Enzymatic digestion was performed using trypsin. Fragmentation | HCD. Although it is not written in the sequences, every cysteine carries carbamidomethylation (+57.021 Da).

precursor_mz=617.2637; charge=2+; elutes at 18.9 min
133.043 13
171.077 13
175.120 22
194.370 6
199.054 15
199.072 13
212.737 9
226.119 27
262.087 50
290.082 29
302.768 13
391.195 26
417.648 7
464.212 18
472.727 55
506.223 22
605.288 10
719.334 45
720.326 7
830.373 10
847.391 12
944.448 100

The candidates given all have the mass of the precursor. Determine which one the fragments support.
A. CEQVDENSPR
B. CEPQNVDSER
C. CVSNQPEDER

B, CEPQNVDSER. Compare the matched b and y ions: 4 for A, 9 for B and 1 for C.

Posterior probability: 99%
Peak assignments: 133.043: a1, 175.120: y1, 226.119: internal-PQ, 262.087: a2, 290.082: b2, 391.195: y3, 464.212: y8-NH3++, 472.727: y8++, 506.223: y4, 605.288: y5, 719.334: y6, 830.373: y7-NH3, 847.391: y7, 944.448: y8